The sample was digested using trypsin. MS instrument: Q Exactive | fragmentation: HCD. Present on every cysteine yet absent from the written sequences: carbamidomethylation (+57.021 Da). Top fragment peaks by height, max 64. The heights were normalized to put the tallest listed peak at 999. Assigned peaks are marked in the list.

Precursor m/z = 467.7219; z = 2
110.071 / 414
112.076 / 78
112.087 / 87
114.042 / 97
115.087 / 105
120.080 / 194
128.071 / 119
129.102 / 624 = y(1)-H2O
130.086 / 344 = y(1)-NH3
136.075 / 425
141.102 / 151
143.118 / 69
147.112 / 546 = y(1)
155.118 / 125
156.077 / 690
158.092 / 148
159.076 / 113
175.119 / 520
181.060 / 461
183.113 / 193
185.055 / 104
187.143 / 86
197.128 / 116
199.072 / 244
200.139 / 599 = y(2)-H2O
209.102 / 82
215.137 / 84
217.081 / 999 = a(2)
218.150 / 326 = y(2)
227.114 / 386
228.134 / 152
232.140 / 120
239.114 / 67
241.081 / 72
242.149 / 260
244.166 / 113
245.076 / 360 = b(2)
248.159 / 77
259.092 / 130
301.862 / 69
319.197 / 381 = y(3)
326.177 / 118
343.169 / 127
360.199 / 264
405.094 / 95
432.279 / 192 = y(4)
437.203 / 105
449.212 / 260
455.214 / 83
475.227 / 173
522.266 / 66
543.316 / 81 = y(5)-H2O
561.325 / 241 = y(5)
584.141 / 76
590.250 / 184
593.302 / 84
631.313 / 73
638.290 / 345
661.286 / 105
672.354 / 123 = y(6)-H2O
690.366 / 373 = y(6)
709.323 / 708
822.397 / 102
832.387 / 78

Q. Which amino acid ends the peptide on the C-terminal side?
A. Residue: lysine (K).

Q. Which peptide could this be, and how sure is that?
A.
  DEEELTAK	near certain, 99%

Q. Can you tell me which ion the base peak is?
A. m/z 217.081 = a(2); the first 2 residues (DE), charge 1+, minus CO.